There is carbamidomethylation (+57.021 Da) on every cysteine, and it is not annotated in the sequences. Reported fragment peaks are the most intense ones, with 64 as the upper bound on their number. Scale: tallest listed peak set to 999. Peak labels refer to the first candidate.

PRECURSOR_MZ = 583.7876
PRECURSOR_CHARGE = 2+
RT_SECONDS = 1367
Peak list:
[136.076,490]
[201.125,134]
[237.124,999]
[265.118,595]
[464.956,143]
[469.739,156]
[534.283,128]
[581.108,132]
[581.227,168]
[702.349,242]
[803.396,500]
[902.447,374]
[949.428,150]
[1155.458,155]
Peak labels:
702.349,y7
803.396,y8 +T
902.447,y9 +V
265.118,b2 +TY
237.124,a2
201.125,int. VT
136.076,imm. Y
Call: TYVTGPENASK
Estimated confidence: high
Alternative assignments: nothing close
Modifications: none | Chemical formula: C50H79N13O19 | Calculated mass: 1165.5615 Da | Precursor mass error: -0.7 ppm | Intensity explained: 76% | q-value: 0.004 | Protein match: DNA, SC009 (AO090009000495, Q2UU20) | Position in protein: 33-43 | Taxon: Aspergillus oryzae

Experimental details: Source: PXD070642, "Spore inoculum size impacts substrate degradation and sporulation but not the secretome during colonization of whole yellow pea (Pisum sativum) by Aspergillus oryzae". The study's record names Lathyrus oleraceus and Aspergillus oryzae RIB40. Protease for the digest: trypsin. What were the spectra measured on? Orbitrap Exploris 480.